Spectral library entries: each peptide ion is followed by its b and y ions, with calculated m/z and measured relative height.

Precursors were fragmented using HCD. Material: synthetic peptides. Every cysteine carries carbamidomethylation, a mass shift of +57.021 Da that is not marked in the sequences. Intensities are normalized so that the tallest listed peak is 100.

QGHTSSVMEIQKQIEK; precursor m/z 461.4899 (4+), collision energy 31
147.113 / 64 "y1", 276.155 / 35 "y2", 387.229 / 9 "y6(2+)", 389.239 / 7 "y3", 443.771 / 24 "y7(2+)", 508.293 / 25 "y8(2+)", 517.298 / 12 "y4", 573.813 / 100 "y9(2+)", 598.258 / 8 "b6", 645.393 / 60 "y5",
666.863 / 9 "y11(2+)", 697.326 / 9 "b7", 710.379 / 22 "y12(2+)", 773.452 / 54 "y6", 886.536 / 38 "y7", 1015.578 / 31 "y8", 1146.619 / 9 "y9"

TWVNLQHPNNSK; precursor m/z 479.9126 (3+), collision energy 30
147.113 / 6 "y1", 234.145 / 5 "y2", 280.145 / 2 "y5(2+)", 288.134 / 41 "b2", 348.188 / 3 "y3", 348.675 / 5 "y6(2+)", 387.203 / 2 "b3", 412.704 / 2 "y7(2+)", 462.231 / 8 "y4", 469.246 / 15 "y8(2+)",
526.268 / 39 "y9(2+)", 559.283 / 64 "y5", 575.802 / 100 "y10(2+)", 668.841 / 8 "y11(2+)", 696.342 / 27 "y6", 824.401 / 10 "y7", 937.485 / 10 "y8", 1051.528 / 7 "y9"

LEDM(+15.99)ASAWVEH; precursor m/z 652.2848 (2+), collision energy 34
156.077 / 100 "y1", 243.134 / 34 "b2", 285.119 / 53 "y2", 358.161 / 31 "b3", 384.188 / 42 "y3", 473.708 / 2 "y8(2+)", 505.196 / 5 "b4", 531.221 / 3 "y9(2+)", 570.267 / 27 "y4", 576.233 / 2 "b5",
641.304 / 21 "y5", 728.336 / 37 "y6", 734.303 / 1 "b7", 799.373 / 29 "y7", 946.409 / 6 "y8", 1061.436 / 14 "y9", 1190.478 / 3 "y10"

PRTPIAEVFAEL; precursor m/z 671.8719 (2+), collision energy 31
132.102 / 9 "y1", 254.161 / 4 "b2", 261.145 / 14 "y2", 318.695 / 2 "b6(2+)", 332.182 / 9 "y3", 355.209 / 4 "b3", 383.216 / 31 "b7(2+)", 432.751 / 57 "b8(2+)", 479.250 / 7 "y4", 506.285 / 37 "b9(2+)",
541.803 / 20 "b10(2+)", 565.346 / 11 "b5", 578.318 / 2 "y5", 606.325 / 8 "b11(2+)", 636.383 / 13 "b6", 765.425 / 69 "b7", 864.494 / 100 "b8", 1011.562 / 46 "b9", 1082.599 / 44 "b10", 1211.642 / 14 "b11"

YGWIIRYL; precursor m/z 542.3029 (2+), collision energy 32
132.102 / 6 "y1", 221.092 / 11 "b2", 295.165 / 4 "y2", 407.171 / 21 "b3", 451.266 / 23 "y3", 564.350 / 80 "y4", 677.434 / 100 "y5", 789.441 / 7 "b6", 863.514 / 35 "y6", 920.535 / 75 "y7"

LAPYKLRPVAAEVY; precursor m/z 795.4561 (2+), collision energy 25
182.081 / 6 "y1", 185.128 / 8 "b2", 281.150 / 11 "y2", 282.181 / 2 "b3", 410.192 / 1 "y3", 445.245 / 1 "b4", 555.345 / 2 "b10(2+)", 573.340 / 2 "b5", 590.864 / 3 "b11(2+)", 655.385 / 40 "b12(2+)",
686.424 / 3 "b6", 703.396 / 100 "y12(2+)", 704.919 / 57 "b13(2+)", 738.914 / 9 "y13(2+)", 748.388 / 6 "y7", 842.525 / 6 "b7", 904.489 / 4 "y8", 1017.573 / 7 "y9", 1038.646 / 2 "b9", 1109.683 / 2 "b10",
1145.668 / 3 "y10", 1180.720 / 2 "b11", 1308.731 / 2 "y11", 1309.763 / 7 "b12", 1405.784 / 5 "y12"

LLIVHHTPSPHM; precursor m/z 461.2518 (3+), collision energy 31
150.058 / 17 "y1", 227.175 / 83 "b2", 284.631 / 11 "y5(2+)", 287.117 / 33 "y2", 384.170 / 61 "y3", 403.684 / 17 "y7(2+)", 471.202 / 6 "y4", 472.214 / 94 "y8(2+)", 521.748 / 44 "y9(2+)", 568.255 / 67 "y5",
578.290 / 100 "y10(2+)", 634.832 / 50 "y11(2+)", 669.302 / 44 "y6", 806.361 / 44 "y7", 943.420 / 11 "y8"

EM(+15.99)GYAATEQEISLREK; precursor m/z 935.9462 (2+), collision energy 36
147.113 / 8 "y1", 277.085 / 24 "b2", 334.107 / 15 "b3", 432.257 / 18 "y3", 545.341 / 9 "y4", 632.373 / 58 "y5", 745.457 / 31 "y6", 874.499 / 45 "y7", 1002.558 / 60 "y8", 1131.600 / 44 "y9",
1232.648 / 100 "y10", 1303.685 / 90 "y11", 1374.722 / 84 "y12", 1594.807 / 24 "y14"

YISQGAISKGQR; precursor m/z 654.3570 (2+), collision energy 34
175.119 / 23 "y1", 277.155 / 26 "b2", 360.199 / 17 "y3", 364.187 / 6 "b3", 472.767 / 8 "y9(2+)", 488.294 / 6 "y4", 516.283 / 72 "y10(2+)", 572.825 / 8 "y11(2+)", 575.326 / 32 "y5", 688.410 / 23 "y6",
759.447 / 13 "y7", 816.469 / 70 "y8", 944.527 / 17 "y9", 1031.559 / 100 "y10"

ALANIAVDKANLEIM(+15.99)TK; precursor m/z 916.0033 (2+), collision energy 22
185.128 / 15 "b2", 248.160 / 31 "y2", 256.166 / 8 "b3", 370.208 / 62 "b4", 395.196 / 54 "y3", 483.293 / 62 "b5", 508.280 / 62 "y4", 554.330 / 38 "b6", 637.323 / 31 "y5", 653.398 / 31 "b7",
674.861 / 23 "y12(2+)", 731.403 / 23 "y13(2+)", 750.407 / 15 "y6", 768.425 / 31 "b8", 788.424 / 54 "y14(2+)", 792.427 / 15 "b15(2+)", 823.943 / 69 "y15(2+)", 842.951 / 23 "b16(2+)", 864.450 / 31 "y7", 880.485 / 15 "y16(2+)",
935.487 / 62 "y8", 967.557 / 23 "b10", 1063.582 / 54 "y9", 1081.600 / 15 "b11", 1178.609 / 62 "y10", 1194.684 / 15 "b12", 1277.677 / 54 "y11", 1323.727 / 31 "b13", 1348.714 / 100 "y12", 1436.811 / 15 "b14",
1583.846 / 8 "b15"

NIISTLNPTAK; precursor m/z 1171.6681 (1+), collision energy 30
218.150 / 5 "y2", 228.134 / 36 "b2", 319.198 / 6 "y3", 341.218 / 35 "b3", 416.250 / 100 "y4", 428.250 / 10 "b4", 529.298 / 13 "b5", 530.293 / 54 "y5", 642.382 / 14 "b6", 643.377 / 14 "y6",
744.425 / 14 "y7", 756.425 / 13 "b7", 831.457 / 27 "y8", 944.541 / 9 "y9"

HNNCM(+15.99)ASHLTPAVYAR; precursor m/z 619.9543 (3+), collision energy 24
175.119 / 6 "y1", 252.109 / 17 "b2", 337.113 / 2 "b5(2+)", 338.692 / 12 "y6(2+)", 372.631 / 2 "b6(2+)", 389.216 / 3 "y7(2+)", 409.219 / 3 "y3", 484.677 / 61 "b8(2+)", 508.288 / 2 "y4", 514.288 / 14 "y9(2+)",
541.219 / 61 "b9(2+)", 557.804 / 2 "y10(2+)", 579.325 / 2 "y5", 591.743 / 100 "b10(2+)", 593.322 / 2 "y11(2+)", 640.269 / 3 "b11(2+)", 666.840 / 2 "y12(2+)", 673.218 / 2 "b5", 676.378 / 97 "y6", 725.322 / 5 "b13(2+)",
744.255 / 5 "b6", 746.855 / 3 "y13(2+)", 777.425 / 61 "y7", 803.877 / 27 "y14(2+)", 806.853 / 3 "b14(2+)", 831.287 / 9 "b7", 842.372 / 5 "b15(2+)", 860.898 / 58 "y15(2+)", 890.509 / 27 "y8", 968.346 / 3 "b8",
1027.568 / 3 "y9", 1081.430 / 2 "b9"